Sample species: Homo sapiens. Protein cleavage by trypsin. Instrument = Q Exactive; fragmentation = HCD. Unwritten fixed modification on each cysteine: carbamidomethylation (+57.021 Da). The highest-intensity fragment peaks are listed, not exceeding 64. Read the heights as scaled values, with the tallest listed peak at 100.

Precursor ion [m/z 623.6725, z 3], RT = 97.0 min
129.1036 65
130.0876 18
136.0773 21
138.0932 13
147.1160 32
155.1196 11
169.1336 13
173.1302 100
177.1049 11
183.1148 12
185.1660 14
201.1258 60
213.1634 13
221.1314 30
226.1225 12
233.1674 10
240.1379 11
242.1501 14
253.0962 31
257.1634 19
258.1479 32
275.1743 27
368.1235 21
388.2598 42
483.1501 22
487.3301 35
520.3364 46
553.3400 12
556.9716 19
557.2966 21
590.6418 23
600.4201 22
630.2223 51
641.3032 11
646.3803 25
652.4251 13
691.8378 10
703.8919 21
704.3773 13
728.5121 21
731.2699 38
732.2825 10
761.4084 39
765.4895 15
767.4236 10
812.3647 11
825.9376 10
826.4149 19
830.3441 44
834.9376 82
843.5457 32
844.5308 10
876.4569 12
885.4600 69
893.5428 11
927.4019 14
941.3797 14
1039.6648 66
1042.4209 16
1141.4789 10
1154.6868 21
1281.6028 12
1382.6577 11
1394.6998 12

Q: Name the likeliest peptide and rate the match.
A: VTFDDHDPVDKIVLQK [0.99]

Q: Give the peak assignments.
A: a2+ 173.1302; y14++ 834.9376; y15++ 885.4600; y9+ 1039.6648; y1-H2O+ 129.1036; b2+ 201.1258; y9++ 520.3364; b7+ 830.3441; y3+ 388.2598; y13++ 761.4084; y4+ 487.3301; y1+ 147.1160; y2-NH3+ 258.1479; y7+ 843.5457; internal DH 253.0962; y2+ 275.1743; y11++ 646.3803; y5+ 600.4201; internal DDHD 483.1501; y12++ 703.8919; y10+ 1154.6868; internal DDH 368.1235; y6+ 728.5121; y2-H2O+ 257.1634; y14-NH3++ 826.4149; y1-NH3+ 130.0876; internal IV-CO 185.1660; b8+ 927.4019; internal IV 213.1634; y2++ 138.0932; b2-H2O+ 183.1148; y15-H2O++ 876.4569; internal PVDKI 553.3400; b12+ 1382.6577; b12++ 691.8378; b10+ 1141.4789; y14-H2O++ 825.9376

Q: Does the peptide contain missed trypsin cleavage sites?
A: Count: 1. Location: after K11.

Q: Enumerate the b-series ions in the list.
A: b2, b7, b8, b10 and b12.

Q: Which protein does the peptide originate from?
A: Heterogeneous nuclear ribonucleoproteins A2/B1 (HNRNPA2B1, P22626), residues 158 to 173.

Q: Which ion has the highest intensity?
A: The m/z 173.1302 peak is a2+, meaning the first 2 residues (VT), charge 1+, minus CO.